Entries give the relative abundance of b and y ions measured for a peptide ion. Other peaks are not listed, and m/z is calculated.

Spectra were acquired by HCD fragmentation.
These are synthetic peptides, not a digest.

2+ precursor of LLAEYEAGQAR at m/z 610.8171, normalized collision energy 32
  [175.119,0.05] "y1"
  [227.175,0.55] "b2"
  [246.156,0.04] "y2"
  [298.213,0.15] "b3"
  [374.215,0.02] "y3"
  [397.693,0.03] "y7 2+"
  [427.255,0.06] "b4"
  [431.236,0.20] "y4"
  [502.273,0.35] "y5"
  [631.316,0.35] "y6"
  [790.398,0.01] "b7"
  [794.379,0.57] "y7"
  [923.422,0.36] "y8"
  [994.459,1.00] "y9"
  [1107.543,0.06] "y10"

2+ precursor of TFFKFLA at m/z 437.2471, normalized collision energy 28
  [203.139,0.07] "y2"
  [249.123,0.44] "b2"
  [350.207,0.08] "y3"
  [386.723,0.05] "y6 2+"
  [396.192,0.03] "b3"
  [478.302,0.25] "y4"
  [524.287,0.06] "b4"
  [625.371,1.00] "y5"
  [671.355,0.17] "b5"
  [772.439,0.09] "y6"
  [784.439,0.06] "b6"

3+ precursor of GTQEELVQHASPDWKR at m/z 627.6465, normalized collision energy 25
  [159.076,0.24] "b2"
  [175.119,0.05] "y1"
  [245.150,0.02] "y3 2+"
  [287.135,0.07] "b3"
  [351.190,0.07] "y5 2+"
  [394.706,0.02] "y6 2+"
  [416.178,0.09] "b4"
  [430.225,0.02] "y7 2+"
  [489.293,0.06] "y3"
  [498.754,0.11] "y8 2+"
  [511.749,0.04] "b9 2+"
  [545.220,0.04] "b5"
  [547.267,0.02] "b10 2+"
  [562.783,0.12] "y9 2+"
  [590.783,0.05] "b11 2+"
  [604.320,0.01] "y4"
  [612.318,0.42] "y10 2+"
  [658.304,0.05] "b6"
  [668.860,0.37] "y11 2+"
  [701.373,0.20] "y5"
  [733.381,0.55] "y12 2+"
  [757.373,0.02] "b7"
  [788.405,0.08] "y6"
  [797.902,1.00] "y13 2+"
  [853.910,0.22] "b15 2+"
  [859.442,0.05] "y7"
  [861.932,0.55] "y14 2+"
  [996.501,0.03] "y8"
  [1124.560,0.01] "y9"
  [1180.559,0.02] "b11"

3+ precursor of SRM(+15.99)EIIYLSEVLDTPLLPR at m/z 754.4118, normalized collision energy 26
  [175.119,0.03] "y1"
  [272.172,0.52] "y2"
  [298.200,0.09] "y5 2+"
  [348.724,0.05] "y6 2+"
  [373.697,0.01] "b6 2+"
  [385.256,0.10] "y3"
  [455.229,0.19] "b7 2+"
  [462.779,0.02] "y8 2+"
  [498.340,0.02] "y4"
  [511.771,0.30] "b8 2+"
  [512.313,0.02] "y9 2+"
  [520.218,0.02] "b4"
  [555.287,0.14] "b9 2+"
  [595.393,0.72] "y5"
  [619.808,0.30] "b10 2+"
  [633.302,0.08] "b5"
  [669.342,0.32] "b11 2+"
  [696.440,0.45] "y6"
  [725.884,0.05] "b12 2+"
  [746.387,0.35] "b6"
  [783.398,0.04] "b13 2+"
  [811.467,1.00] "y7"
  [833.921,0.17] "b14 2+"
  [882.448,0.02] "b15 2+"
  [909.450,0.33] "b7"
  [924.551,0.76] "y8"
  [938.990,0.05] "b16 2+"
  [995.532,0.01] "b17 2+"
  [1022.534,0.27] "b8"
  [1023.620,0.22] "y9"
  [1109.566,0.08] "b9"
  [1152.662,0.07] "y10"
  [1238.609,0.35] "b10"
  [1337.677,0.18] "b11"
  [1450.761,0.02] "b12"
  [1565.788,0.02] "b13"
  [1666.836,0.03] "b14"